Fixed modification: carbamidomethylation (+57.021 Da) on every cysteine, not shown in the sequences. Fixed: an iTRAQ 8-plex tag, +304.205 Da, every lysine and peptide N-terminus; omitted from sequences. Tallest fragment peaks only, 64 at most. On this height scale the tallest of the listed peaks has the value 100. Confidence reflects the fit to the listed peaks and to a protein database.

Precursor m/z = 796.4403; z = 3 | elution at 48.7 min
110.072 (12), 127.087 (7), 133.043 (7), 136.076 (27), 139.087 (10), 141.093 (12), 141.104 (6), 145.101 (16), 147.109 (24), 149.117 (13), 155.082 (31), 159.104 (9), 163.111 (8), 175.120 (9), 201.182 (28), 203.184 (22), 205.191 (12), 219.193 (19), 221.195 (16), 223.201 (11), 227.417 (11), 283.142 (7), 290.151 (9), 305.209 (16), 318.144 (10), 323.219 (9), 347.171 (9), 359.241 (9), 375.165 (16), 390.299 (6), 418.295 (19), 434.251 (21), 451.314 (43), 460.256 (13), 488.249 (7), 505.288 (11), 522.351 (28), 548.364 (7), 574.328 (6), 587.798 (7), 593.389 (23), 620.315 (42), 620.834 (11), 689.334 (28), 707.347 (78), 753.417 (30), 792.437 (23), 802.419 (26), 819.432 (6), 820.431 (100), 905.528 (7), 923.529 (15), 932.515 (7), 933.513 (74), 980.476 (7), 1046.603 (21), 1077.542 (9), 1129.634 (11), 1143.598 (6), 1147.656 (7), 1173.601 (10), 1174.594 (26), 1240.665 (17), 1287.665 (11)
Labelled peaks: 451.314 -> y1; 522.351 -> y2; 593.389 -> y3; 753.417 -> y4; 923.529 -> y6; 1143.598 -> y8; 1240.665 -> y9; 620.834 -> y9++; 434.251 -> b1; 505.288 -> b2; 620.315 -> b3; 707.347 -> b4; 820.431 -> b5; 933.513 -> b6; 1046.603 -> b7; 1147.656 -> b8; 689.334 -> b4-H2O; 802.419 -> b5-H2O; 1129.634 -> b8-H2O; 792.437 -> a5; 127.087 -> internal PG-CO; 155.082 -> internal PG; 318.144 -> internal PGY; 375.165 -> internal PGYG; 488.249 -> internal PGYGL; 133.043 -> imm C(cam); 136.076 -> imm Y; 305.209 -> whole tag
Best candidate: EAN(+0.98)SIIITPGYGLCAAK
Match probability: 0.99
Molecular formula: C92[13C]14H175N25[15N]2O32S
Precursor error: -1.5 ppm
Intensity explained: 64%
Bonds covered: 14 of 16
Measured neutral mass: 2386.299 Da
Order taken from the database: G10-Y11, G12-L13

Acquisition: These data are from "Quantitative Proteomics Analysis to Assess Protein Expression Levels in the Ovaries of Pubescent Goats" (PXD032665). The sample was prepared from Capra hircus. Conditions of this sample: strain: Anhui white goat; material: ovary; itraq mix: prepubertal and pubertal ovaries. The digesting enzyme was trypsin. Spectra from Q Exactive HF.